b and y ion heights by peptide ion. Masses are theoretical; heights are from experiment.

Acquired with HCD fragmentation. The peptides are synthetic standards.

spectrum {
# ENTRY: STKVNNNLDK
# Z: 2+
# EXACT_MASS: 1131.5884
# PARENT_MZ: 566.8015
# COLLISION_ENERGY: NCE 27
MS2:
147.113	22 = y1
189.087	14 = b2
262.140	22 = y2
317.182	15 = b3
375.224	4 = y3
379.693	2 = b7++
416.250	23 = b4
472.762	100 = y8++
489.267	3 = y4
493.749	3 = b9++
523.285	18 = y9++
530.293	5 = b5
603.310	10 = y5
644.336	4 = b6
717.353	55 = y6
758.379	2 = b7
816.421	76 = y7
871.463	6 = b8
944.516	27 = y8
986.490	22 = b9
}

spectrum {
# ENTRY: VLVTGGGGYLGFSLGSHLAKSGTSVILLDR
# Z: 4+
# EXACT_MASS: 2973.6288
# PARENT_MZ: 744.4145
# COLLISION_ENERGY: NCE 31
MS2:
175.119	20 = y1
213.160	87 = b2
312.228	12 = b3
403.230	3 = y3
413.276	3 = b4
516.314	8 = y4
629.398	8 = y5
686.716	5 = y20+++
686.912	3 = y13++
687.037	5 = b22+++
724.411	5 = y21+++
755.441	7 = y14++
797.773	3 = y23+++
798.957	5 = y15++
815.499	6 = y7
827.468	17 = y16++
854.794	8 = y26+++
884.010	11 = y17++
888.477	16 = y27+++
921.499	2 = y28+++
927.526	38 = y18++
973.568	9 = y9
974.531	5 = b11
1001.060	16 = y19++
1029.571	84 = y20++
1030.052	100 = b22++
1060.600	17 = y10
1080.576	4 = b23++
1086.113	40 = y21++
1167.644	6 = y22++
1188.695	10 = y11
1196.155	6 = y23++
1224.666	3 = y24++
1253.177	3 = y25++
1259.732	10 = y12
1281.687	10 = y26++
1332.211	3 = y27++
1372.816	5 = y13
}

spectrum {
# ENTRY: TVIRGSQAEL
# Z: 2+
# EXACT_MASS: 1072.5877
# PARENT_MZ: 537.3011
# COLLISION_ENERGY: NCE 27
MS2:
132.102	26 = y1
201.123	28 = b2
261.145	8 = y2
314.207	1 = b3
332.182	3 = y3
371.714	12 = b7++
407.233	19 = b8++
470.309	7 = b4
471.754	11 = b9++
527.330	2 = b5
614.362	8 = b6
742.421	62 = b7
760.395	7 = y7
813.458	100 = b8
873.479	37 = y8
942.500	68 = b9
}

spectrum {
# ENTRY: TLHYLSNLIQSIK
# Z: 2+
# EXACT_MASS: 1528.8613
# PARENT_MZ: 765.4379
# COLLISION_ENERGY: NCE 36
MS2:
147.113	29 = y1
215.139	4 = b2
260.197	14 = y2
347.229	24 = y3
352.198	100 = b3
415.214	3 = b7++
475.287	25 = y4
515.261	24 = b4
588.372	14 = y5
592.327	2 = b10++
628.345	12 = b5
658.372	20 = y11++
701.456	6 = y6
715.377	4 = b6
815.499	9 = y7
829.420	11 = b7
902.531	27 = y8
942.504	28 = b8
1015.615	36 = y9
1055.588	6 = b9
1178.678	35 = y10
1315.737	5 = y11
}

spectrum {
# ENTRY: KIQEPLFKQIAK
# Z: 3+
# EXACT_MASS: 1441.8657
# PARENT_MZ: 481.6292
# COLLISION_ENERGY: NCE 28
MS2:
147.113	56 = y1
218.150	28 = y2
242.186	8 = b2
250.147	2 = b4++
294.197	8 = y5++
298.674	5 = b5++
331.234	11 = y3
367.732	25 = y6++
370.245	13 = b3
459.293	30 = y4
472.800	90 = y8++
492.797	3 = b8++
499.287	74 = b4
537.321	15 = y9++
556.827	23 = b9++
587.388	48 = y5
596.340	30 = b5
601.351	57 = y10++
613.369	23 = b10++
648.887	16 = b11++
657.893	100 = y11++
709.424	36 = b6
734.456	62 = y6
847.540	8 = y7
856.493	26 = b7
944.593	51 = y8
984.588	13 = b8
1073.635	15 = y9
}

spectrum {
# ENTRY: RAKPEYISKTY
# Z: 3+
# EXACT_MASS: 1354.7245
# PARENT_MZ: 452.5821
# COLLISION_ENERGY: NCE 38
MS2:
182.081	100 = y1
227.150	15 = b4++
228.146	43 = b2
283.129	48 = y2
291.672	12 = b5++
356.240	100 = b3
373.203	41 = b6++
411.224	19 = y3
429.745	10 = b7++
453.293	2 = b4
473.261	6 = b8++
498.256	27 = y4
537.309	10 = b9++
582.336	52 = b5
587.833	6 = b10++
611.340	9 = y5
745.399	28 = b6
774.403	4 = y6
858.483	14 = b7
945.515	9 = b8
}

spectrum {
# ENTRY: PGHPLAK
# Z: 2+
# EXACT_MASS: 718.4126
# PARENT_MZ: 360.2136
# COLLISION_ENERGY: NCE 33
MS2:
147.113	56 = y1
155.081	11 = b2
218.150	58 = y2
251.642	4 = b5++
283.176	13 = y5++
292.140	60 = b3
311.687	4 = y6++
331.234	16 = y3
389.193	14 = b4
428.287	100 = y4
502.277	13 = b5
565.346	4 = y5
622.367	24 = y6
}

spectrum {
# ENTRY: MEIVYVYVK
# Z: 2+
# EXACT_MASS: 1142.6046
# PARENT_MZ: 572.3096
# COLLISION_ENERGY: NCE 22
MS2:
147.113	4 = y1
246.181	2 = y2
261.090	95 = b2
374.174	33 = b3
409.245	7 = y3
442.268	9 = y7++
473.243	9 = b4
506.789	1 = y8++
508.313	8 = y4
636.306	2 = b5
671.376	44 = y5
735.375	2 = b6
770.445	60 = y6
883.529	100 = y7
898.438	2 = b7
997.506	2 = b8
1012.571	27 = y8
}